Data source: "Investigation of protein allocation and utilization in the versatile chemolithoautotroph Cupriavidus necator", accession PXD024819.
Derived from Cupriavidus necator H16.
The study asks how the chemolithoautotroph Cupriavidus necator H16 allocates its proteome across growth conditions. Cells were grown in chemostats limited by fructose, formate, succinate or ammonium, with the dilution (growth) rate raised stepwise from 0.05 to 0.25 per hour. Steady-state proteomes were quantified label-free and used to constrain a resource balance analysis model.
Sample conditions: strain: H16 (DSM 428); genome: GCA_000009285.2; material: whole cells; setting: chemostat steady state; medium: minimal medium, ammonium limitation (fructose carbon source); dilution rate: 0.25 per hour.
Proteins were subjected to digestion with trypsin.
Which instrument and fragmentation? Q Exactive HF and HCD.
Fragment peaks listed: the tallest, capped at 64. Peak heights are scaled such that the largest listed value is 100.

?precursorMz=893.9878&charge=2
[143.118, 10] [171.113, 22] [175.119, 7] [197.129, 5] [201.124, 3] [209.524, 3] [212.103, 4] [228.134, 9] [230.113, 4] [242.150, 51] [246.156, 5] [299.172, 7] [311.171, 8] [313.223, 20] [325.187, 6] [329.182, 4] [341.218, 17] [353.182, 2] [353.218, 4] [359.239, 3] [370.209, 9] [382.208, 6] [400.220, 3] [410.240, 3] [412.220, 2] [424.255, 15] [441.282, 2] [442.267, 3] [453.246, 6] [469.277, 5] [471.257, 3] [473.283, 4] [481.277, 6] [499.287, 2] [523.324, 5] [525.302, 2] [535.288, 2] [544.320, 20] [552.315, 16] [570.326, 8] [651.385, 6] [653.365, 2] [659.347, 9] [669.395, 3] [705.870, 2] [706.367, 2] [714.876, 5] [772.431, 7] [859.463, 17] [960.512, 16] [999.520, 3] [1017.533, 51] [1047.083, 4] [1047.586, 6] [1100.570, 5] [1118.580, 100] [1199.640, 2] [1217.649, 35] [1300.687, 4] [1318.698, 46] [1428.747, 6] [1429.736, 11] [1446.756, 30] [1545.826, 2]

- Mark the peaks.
  * 175.12 = y1 +R
* 246.16 = y2 +A
* 359.24 = y3 +L
* 473.28 = y4 +N
* 544.32 = y5 +A
* 659.35 = y6 +D
* 772.43 = y7 +L
* 859.46 = y8 +S
* 960.51 = y9 +T
* 1017.53 = y10 +G
* 1118.58 = y11 +T
* 1217.65 = y12 +V
* 1318.70 = y13 +T
* 1446.76 = y14 +Q
* 1545.83 = y15 +V
* 171.11 = b2 +VA
* 242.15 = b3 +A
* 341.22 = b4 +V
* 469.28 = b5 +Q
* 570.33 = b6 +T
* 669.40 = b7 +V
* 999.52 = y10-H2O
* 1100.57 = y11-H2O
* 1199.64 = y12-H2O
* 1300.69 = y13-H2O
* 1429.74 = y14-NH3
* 714.88 = y14-H2O++
* 552.32 = b6-H2O
* 651.39 = b7-H2O
* 143.12 = a2
* 313.22 = a4
* 441.28 = a5
* 201.12 = internal TV
* 212.10 = internal QT-H2O
* 228.13 = internal VQ
* 230.11 = internal QT
* 299.17 = internal AVQ
* 311.17 = internal VQT-H2O
* 329.18 = internal VQT
* 370.21 = internal AAVQ
* 400.22 = internal AVQT

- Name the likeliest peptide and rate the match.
  1) VAAVQTVTGTSLDANLAR: 0.99